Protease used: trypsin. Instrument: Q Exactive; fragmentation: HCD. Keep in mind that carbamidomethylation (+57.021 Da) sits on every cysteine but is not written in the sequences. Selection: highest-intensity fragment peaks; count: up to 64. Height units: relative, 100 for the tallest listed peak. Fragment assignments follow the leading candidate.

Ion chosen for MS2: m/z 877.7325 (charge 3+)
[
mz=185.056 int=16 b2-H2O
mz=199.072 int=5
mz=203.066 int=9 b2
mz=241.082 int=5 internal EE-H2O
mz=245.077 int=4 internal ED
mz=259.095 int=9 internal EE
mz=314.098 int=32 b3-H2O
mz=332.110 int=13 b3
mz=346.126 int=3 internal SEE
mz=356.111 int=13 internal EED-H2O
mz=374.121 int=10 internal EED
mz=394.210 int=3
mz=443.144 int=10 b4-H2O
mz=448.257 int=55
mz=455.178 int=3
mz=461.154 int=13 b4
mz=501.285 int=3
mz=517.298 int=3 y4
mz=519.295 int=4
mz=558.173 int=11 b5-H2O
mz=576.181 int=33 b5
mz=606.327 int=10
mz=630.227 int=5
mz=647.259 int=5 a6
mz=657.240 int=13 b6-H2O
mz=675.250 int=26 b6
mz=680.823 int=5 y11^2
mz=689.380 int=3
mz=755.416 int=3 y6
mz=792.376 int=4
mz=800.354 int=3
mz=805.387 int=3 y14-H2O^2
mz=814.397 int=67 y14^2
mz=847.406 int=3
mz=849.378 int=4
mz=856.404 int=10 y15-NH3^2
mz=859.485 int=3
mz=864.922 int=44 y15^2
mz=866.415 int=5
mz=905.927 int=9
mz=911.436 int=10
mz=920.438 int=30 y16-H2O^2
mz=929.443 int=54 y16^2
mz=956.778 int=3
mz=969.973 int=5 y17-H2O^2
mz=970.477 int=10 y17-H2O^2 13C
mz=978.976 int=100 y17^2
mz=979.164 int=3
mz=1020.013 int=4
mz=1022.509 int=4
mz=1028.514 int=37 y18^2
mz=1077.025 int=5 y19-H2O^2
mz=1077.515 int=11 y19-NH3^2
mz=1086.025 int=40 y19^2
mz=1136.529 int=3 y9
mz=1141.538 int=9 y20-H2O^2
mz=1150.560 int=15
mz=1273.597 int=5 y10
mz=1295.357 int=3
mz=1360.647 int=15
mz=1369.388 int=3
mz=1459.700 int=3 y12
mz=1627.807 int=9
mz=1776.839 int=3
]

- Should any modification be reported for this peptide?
  No, none.

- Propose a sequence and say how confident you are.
  DSEEDVVETPAVSHDEHTHQEIK (near certain)